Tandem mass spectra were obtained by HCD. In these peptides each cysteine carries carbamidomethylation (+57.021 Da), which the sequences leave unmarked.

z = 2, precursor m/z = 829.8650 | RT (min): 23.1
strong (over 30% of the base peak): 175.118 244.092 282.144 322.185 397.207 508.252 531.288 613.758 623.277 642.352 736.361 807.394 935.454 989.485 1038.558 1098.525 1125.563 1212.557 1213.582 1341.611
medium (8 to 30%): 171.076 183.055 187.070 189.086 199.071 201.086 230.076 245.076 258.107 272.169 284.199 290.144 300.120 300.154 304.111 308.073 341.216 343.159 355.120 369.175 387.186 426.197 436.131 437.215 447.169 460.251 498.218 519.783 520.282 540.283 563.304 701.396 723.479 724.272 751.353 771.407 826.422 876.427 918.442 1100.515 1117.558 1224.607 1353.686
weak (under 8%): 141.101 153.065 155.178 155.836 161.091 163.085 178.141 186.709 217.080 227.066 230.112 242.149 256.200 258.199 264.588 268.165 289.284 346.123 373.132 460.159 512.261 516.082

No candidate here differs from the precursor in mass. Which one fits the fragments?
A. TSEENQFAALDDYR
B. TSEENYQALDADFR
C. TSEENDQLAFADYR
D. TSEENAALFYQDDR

B = TSEENYQALDADFR.

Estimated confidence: 99%
What each peak is:
mz,ion
807.394,y7
322.185,y2
935.454,y8
1341.611,y11
736.361,y6
175.118,y1
1098.525,y9
623.277,y5
1212.557,y10
508.252,y4
300.154,ALD internal
918.442,y8-NH3
437.215,y3
300.120,b3-H2O
724.272,b6
189.086,b2
447.169,b4
171.076,b2-H2O
373.132,EEN internal
346.123,SEE internal
161.091,a2